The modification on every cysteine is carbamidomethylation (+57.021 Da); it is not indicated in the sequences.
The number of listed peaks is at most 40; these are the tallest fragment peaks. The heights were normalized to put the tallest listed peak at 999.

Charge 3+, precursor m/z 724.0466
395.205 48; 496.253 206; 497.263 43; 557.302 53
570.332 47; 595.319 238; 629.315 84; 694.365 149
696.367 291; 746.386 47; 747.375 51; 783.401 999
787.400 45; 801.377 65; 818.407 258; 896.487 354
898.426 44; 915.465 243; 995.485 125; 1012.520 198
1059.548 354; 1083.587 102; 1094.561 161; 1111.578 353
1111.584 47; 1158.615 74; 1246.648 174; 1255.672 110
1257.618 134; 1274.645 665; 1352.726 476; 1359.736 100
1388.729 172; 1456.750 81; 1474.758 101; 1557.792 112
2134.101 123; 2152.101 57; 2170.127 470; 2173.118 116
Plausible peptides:
1. PYIKSDNPPVYISTVTYGR, 0.98
Calculated monoisotopic mass: 2169.1106 Da | Error: +3.4 ppm | Explained intensity: 89% | Cleavages seen: 10 of 18 | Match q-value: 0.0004 | Precursor neutral mass: 2169.118 Da | Termini: one end was not made by the enzyme | Order taken from the database: P1-N7, Y17-R19
Fragment matches:
y7: 783.40
b11: 1274.65
y12: 1352.73
precursor: 2170.13
y8: 896.49
y9: 1059.55
b10: 1111.58
y6: 696.37
b7: 818.41
b8: 915.47
y5: 595.32
y4: 496.25
b9: 1012.52
a11: 1246.65
b10-17: 1094.56
b12(2+): 694.37
b11-17: 1257.62
b9-17: 995.49
b14-18: 1557.79
y11: 1255.67
a10: 1083.59
b13: 1474.76
b11-17(2+): 629.32
b13-18: 1456.75
y10: 1158.62
b7-17: 801.38
y3: 395.21
internal PPVYI: 570.33
b8-17: 898.43

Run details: The specimen is from Chryseobacterium nematophagum. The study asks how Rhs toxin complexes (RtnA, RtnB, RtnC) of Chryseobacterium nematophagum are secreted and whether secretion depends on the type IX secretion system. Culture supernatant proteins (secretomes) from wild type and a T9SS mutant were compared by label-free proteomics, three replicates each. Experimental condition: material: culture supernatant (secreted proteins); genotype: wild type; time: overnight culture; extract: TCA precipitation. Peptides were produced with trypsin as the protease. MS/MS acquired on timsTOF HT.